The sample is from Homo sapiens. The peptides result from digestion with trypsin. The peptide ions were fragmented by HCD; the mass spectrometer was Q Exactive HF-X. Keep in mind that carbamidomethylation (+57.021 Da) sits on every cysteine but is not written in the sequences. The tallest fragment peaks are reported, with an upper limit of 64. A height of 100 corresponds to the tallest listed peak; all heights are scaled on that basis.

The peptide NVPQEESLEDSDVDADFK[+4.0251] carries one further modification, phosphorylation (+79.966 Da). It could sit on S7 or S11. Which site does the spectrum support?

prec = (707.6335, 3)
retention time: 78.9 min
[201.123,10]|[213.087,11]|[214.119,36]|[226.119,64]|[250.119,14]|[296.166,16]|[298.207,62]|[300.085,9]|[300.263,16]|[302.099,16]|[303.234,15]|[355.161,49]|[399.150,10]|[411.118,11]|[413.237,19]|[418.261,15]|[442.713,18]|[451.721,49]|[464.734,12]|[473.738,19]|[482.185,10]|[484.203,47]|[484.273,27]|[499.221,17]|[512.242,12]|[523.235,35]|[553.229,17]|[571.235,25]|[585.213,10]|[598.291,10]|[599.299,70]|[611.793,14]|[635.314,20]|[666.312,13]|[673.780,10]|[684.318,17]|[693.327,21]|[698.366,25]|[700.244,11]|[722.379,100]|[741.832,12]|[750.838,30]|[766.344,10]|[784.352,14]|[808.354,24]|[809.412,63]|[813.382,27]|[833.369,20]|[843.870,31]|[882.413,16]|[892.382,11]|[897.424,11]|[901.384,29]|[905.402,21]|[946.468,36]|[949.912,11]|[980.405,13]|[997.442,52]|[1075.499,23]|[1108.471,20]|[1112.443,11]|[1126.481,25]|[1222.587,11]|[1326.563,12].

Ion(s) b7 at 784.352, b8 at 897.424 and y8 at 980.405: match for S11, no match for S7. With the modification at S11, the peptide reads NVPQEESLEDS[+79.9663]DVDADFK[+4.0251].

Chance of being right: 0.99
Fragment ions: b2 at 214.119; y2 at 298.207; int. DAD at 302.099; int. PQE at 355.161; y3 at 413.237; y8-17^2+ at 482.185; int. PQEE at 484.203; y4 at 484.273; y9-98^2+ at 499.221; int. PQEES at 571.235; y5 at 599.299; int. PQEESL at 684.318; y6 at 698.366; b7-18 at 766.344; b7 at 784.352; y7 at 813.382; y8-98 at 882.413; b8 at 897.424; y16-98^2+ at 905.402; y8 at 980.405; y9-98 at 997.442; y10-98 at 1126.481